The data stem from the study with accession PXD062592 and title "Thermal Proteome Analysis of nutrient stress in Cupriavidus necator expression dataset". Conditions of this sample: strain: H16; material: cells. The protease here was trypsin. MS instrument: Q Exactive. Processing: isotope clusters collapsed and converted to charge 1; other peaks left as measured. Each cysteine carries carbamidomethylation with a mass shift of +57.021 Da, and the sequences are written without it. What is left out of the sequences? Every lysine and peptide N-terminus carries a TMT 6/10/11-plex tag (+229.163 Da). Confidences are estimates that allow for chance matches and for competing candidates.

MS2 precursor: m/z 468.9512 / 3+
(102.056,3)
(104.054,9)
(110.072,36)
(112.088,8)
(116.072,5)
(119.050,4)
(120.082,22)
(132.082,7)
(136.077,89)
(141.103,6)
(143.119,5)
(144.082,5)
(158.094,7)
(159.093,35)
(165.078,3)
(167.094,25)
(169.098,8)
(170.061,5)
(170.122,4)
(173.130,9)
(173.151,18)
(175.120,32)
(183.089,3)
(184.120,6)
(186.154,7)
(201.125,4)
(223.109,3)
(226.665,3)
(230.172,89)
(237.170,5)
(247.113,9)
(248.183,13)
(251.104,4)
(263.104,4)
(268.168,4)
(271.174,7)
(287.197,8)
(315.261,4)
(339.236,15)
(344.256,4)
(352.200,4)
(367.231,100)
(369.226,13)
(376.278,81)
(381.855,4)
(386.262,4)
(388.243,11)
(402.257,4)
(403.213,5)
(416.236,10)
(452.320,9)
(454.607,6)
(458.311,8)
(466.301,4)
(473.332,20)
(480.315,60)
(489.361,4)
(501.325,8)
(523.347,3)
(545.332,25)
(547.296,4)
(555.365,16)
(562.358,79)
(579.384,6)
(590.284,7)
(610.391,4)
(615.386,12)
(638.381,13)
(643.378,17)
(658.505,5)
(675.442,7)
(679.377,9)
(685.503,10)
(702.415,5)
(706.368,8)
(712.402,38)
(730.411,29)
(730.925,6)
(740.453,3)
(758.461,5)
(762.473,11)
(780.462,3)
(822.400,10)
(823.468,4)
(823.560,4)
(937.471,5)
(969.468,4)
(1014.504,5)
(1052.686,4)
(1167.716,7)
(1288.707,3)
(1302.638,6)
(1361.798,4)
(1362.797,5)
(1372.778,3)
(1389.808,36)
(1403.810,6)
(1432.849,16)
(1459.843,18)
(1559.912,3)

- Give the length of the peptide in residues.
  7 residues in total.

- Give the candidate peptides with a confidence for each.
  HIYSIWK, 99%

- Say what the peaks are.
  Imm-H = 110.072; Imm-Y = 136.077; Imm-W = 159.093; internal-SI-CO = 173.130; b1^2+ = 184.120; internal-SI = 201.125; internal-YS-CO = 223.109; cleaved tag = 230.172; internal-YS = 251.104; a1 = 339.236; b1 = 367.231; y1 = 376.278; a2 = 452.320; b2 = 480.315; y2-NH3 = 545.332; y2 = 562.358; a3 = 615.386; b3 = 643.378; y3 = 675.442; a4 = 702.415; b4-H2O = 712.402; b4 = 730.411; y4 = 762.473

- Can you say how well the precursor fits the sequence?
  By calculation the m/z is 468.9516, which means an error of -0.9 ppm.

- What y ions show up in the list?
  y1, y2, y3 and y4.

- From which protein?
  GTP pyrophosphokinase (spoT2, Q0KBZ4), residues 253 to 259.